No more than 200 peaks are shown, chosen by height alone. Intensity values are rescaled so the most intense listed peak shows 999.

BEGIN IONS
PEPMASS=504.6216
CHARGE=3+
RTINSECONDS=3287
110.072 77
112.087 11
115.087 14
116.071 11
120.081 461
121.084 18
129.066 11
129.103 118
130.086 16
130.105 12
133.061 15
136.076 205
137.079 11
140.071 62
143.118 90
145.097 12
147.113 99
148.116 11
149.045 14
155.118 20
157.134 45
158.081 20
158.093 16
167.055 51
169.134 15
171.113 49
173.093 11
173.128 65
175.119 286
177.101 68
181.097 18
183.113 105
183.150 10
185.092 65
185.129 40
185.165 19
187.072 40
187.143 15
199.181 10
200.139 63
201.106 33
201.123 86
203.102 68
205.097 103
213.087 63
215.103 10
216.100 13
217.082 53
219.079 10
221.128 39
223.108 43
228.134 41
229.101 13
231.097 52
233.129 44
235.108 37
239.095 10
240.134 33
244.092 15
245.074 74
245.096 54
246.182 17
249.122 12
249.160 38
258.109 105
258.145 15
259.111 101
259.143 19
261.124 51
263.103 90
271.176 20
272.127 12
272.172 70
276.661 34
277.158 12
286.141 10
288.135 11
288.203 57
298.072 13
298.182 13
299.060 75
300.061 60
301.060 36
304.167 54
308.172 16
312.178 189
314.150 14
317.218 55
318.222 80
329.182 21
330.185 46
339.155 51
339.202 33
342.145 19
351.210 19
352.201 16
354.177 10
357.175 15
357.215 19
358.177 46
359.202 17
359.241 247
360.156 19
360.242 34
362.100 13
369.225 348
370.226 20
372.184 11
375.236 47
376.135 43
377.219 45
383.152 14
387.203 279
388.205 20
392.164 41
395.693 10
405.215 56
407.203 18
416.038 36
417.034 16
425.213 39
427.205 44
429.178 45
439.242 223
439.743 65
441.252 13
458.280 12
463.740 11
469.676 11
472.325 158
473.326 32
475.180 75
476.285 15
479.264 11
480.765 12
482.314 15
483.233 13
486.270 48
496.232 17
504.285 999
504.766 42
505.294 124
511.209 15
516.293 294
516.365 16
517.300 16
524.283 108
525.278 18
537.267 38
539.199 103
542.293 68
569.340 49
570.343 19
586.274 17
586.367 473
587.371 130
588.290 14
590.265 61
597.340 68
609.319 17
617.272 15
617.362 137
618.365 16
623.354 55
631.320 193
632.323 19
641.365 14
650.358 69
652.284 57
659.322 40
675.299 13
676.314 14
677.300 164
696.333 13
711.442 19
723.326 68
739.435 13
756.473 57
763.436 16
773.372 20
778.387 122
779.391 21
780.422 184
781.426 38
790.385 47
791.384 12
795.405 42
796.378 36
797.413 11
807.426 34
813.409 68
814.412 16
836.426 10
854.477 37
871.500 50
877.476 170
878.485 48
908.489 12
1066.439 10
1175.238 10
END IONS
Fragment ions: 175.119 -> y1; 288.203 -> y2; 359.241 -> y3; 472.325 -> y4; 586.367 -> y5; 756.473 -> y7; 871.500 -> y8; 244.092 -> b2; 372.184 -> b3; 542.293 -> b5; 641.365 -> b6; 813.409 -> b8; 158.093 -> y1-NH3; 271.176 -> y2-NH3; 569.340 -> y5-NH3; 854.477 -> y8-NH3; 354.177 -> b3-H2O; 425.213 -> b4-H2O; 524.283 -> b5-H2O; 623.354 -> b6-H2O; 312.178 -> b6-H2O^2+; 795.405 -> b8-H2O; 796.378 -> b8-NH3; 908.489 -> b9-H2O; 216.100 -> a2; 286.141 -> int(DGI); 112.087 -> Imm-R-NH3; 360.242 -> y3 13C; 473.326 -> y4 13C; 570.343 -> y5-NH3 13C; 587.371 -> y5 13C; 814.412 -> b8 13C
Match: ENKAVVDGINIAIR 0.99
PTMs: none
Precursor mass error: -2.5 ppm
Bond coverage: 11 of 13
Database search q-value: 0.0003
Taxon: Paracoccus denitrificans
Neutral mass: 1510.843 Da
Probably co-isolated: NHMLIMPDADLDK/3 at m/z 504.91, with 147.113 -> y1; 383.152 -> b3; 496.232 -> b4; 609.319 -> b5; 676.314 -> y6; 773.372 -> y7

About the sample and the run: Sample: Paracoccus denitrificans SD1. Recorded for this sample: material: cells. Digestion enzyme: trypsin. Data were collected with HCD fragmentation on Orbitrap Exploris 480.